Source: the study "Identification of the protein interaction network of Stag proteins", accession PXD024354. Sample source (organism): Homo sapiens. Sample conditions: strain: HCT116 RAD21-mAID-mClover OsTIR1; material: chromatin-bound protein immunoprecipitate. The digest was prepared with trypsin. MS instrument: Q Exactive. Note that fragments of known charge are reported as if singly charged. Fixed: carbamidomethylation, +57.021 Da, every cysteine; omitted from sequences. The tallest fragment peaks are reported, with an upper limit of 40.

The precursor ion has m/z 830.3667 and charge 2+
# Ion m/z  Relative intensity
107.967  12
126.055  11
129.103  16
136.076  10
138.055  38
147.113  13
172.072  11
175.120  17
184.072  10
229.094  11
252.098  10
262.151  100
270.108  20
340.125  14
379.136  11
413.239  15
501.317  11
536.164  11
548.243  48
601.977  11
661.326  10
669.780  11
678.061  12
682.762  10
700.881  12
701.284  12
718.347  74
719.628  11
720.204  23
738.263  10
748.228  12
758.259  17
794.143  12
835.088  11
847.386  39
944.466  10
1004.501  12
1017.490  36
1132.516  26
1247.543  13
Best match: GGGGGQDNGLEGLGNDSR [very likely]
Calculated monoisotopic mass: 1658.7245 Da; Precursor error: -3.4 ppm; Matched intensity: 47%; Cleavages seen: 9 of 17; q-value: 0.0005; Source protein: U1 small nuclear ribonucleoprotein 70 kDa (SNRNP70, P08621); Location: 394-411; Order not fixed by the main ion series: G5-N8, G9-L10, G14-D16
Ion assignments:
m/z 175.120: y1
m/z 262.151: y2
m/z 548.243: y5
m/z 661.326: y6
m/z 718.347: y7
m/z 847.386: y8
m/z 1017.490: y10
m/z 172.072: b3
m/z 229.094: b4
m/z 413.239: int LEGL